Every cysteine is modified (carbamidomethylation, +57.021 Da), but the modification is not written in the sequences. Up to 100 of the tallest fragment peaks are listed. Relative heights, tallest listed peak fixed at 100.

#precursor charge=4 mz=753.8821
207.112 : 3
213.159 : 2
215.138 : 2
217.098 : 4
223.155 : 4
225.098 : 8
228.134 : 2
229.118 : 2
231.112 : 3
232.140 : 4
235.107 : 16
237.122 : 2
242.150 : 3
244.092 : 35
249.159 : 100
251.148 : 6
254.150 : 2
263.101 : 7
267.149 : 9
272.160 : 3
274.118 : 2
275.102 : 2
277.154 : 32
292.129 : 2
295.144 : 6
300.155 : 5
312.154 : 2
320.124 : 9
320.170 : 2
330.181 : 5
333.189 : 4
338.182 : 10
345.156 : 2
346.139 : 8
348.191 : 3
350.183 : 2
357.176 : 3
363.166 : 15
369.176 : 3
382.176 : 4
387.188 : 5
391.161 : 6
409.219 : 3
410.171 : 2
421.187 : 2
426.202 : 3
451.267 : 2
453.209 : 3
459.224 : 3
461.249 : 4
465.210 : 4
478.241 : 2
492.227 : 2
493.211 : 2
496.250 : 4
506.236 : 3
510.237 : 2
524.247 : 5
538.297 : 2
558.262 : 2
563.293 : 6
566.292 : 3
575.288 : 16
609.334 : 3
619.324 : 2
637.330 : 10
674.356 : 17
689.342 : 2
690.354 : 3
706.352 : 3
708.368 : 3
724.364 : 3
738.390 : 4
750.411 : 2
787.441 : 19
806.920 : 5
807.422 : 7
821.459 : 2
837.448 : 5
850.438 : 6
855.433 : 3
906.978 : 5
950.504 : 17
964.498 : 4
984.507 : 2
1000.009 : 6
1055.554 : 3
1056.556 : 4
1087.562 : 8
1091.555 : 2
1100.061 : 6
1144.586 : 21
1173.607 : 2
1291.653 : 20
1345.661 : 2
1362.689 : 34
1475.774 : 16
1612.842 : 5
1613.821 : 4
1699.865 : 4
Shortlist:
- YLAGDFFSLADLSHLAFGHYLVNQTGR (confidence 99%)
Molecular formula: C140H202N36O39; Monoisotopic mass: 3011.4930 Da; Precursor mass error: +2.1 ppm; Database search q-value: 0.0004; Precursor neutral mass: 3011.499 Da; Order not shown by the fragments: Y1-L2, G4-F6, G26-R27
Fragment assignments: int(FS-CO) 207.112, int(LV) 213.159, int(FS-H2O) 217.098, int(HL-CO) 223.155, int(SH) 225.098, int(DL) 229.118, y2 232.140, int(FS) 235.107, int(LAG) 242.150, int(AGD) 244.092, a2 249.159, int(HL) 251.148, int(SLA-H2O) 254.150, int(DF) 263.101, int(FF-CO) 267.149, int(SLA) 272.160, b2 277.154, int(FF) 295.144, int(LAD) 300.155, int(GDF) 320.124, int(LSH-H2O) 320.170, b3-H2O 330.181, y3 333.189, int(LSH) 338.182, b3 348.191, int(LAGD) 357.176, int(FFS) 382.176, int(SLAD) 387.188, int(AGDF) 391.161, int(SHLA) 409.219, int(DFF) 410.171, int(LSHL) 451.267, int(DLSH) 453.209, y4 461.249, y5-NH3 558.262, y5 575.288, y11-H2O++ 637.330, y6 674.356, y13++ 738.390, y7 787.441, y14++ 806.920, y14++ isotope 807.422, y15++ 850.438, y16++ 906.978, y8 950.504, y17++ 964.498, y18++ 1000.009, y19++ 1056.556, y9 1087.562, y20-NH3++ 1091.555, y20++ 1100.061, y10 1144.586, y21++ 1173.607, y11 1291.653, y12-NH3 1345.661, y12 1362.689, y13 1475.774, y14 1612.842, y15 1699.865

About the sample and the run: The digest was prepared with trypsin. Fragmented using HCD.